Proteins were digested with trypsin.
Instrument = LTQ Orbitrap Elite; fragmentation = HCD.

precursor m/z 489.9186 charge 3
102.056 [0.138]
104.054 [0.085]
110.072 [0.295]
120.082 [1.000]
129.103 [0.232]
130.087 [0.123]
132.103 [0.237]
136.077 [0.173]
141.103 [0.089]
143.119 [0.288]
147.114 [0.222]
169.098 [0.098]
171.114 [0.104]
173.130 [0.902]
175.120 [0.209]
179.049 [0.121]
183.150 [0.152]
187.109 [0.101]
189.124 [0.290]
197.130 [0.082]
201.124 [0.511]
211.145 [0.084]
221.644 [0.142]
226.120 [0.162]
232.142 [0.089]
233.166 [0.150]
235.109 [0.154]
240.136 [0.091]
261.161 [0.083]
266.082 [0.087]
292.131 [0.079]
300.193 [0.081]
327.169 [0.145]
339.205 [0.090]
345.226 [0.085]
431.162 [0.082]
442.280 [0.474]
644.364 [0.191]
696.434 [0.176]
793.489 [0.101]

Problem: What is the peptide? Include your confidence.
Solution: APMTFFETTPIGR - very strong

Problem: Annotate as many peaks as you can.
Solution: 175.120: y(1)+, 232.142: y(2)+, 345.226: y(3)+, 442.280: y(4)+, 221.644: y(4)++, 169.098: b(2)+, 141.103: a(2)+, 102.056: immonium E, 104.054: immonium M, 120.082: immonium F